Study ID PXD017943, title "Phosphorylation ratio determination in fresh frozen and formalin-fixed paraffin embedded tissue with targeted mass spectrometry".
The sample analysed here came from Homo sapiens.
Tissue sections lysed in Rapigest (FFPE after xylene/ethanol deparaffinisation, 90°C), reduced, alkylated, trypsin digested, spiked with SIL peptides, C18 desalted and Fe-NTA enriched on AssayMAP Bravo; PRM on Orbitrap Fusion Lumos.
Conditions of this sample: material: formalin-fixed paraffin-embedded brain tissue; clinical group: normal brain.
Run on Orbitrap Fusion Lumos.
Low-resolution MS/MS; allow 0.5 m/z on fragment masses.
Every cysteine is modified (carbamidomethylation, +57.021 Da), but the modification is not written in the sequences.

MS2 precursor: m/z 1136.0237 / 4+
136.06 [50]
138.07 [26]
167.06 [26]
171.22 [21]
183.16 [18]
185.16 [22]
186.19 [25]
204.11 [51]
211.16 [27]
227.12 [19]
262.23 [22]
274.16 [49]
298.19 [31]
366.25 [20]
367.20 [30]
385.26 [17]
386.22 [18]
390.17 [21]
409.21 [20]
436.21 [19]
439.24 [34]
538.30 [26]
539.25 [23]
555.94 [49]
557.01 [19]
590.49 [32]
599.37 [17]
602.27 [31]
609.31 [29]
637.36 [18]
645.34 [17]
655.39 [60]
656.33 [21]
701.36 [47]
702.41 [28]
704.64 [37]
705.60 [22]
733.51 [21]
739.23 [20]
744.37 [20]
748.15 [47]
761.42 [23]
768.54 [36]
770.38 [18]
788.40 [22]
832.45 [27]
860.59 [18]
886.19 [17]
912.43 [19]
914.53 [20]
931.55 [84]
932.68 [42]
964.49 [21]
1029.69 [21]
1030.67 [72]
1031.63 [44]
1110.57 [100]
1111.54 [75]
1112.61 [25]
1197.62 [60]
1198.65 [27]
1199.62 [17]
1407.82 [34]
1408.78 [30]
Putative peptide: unknown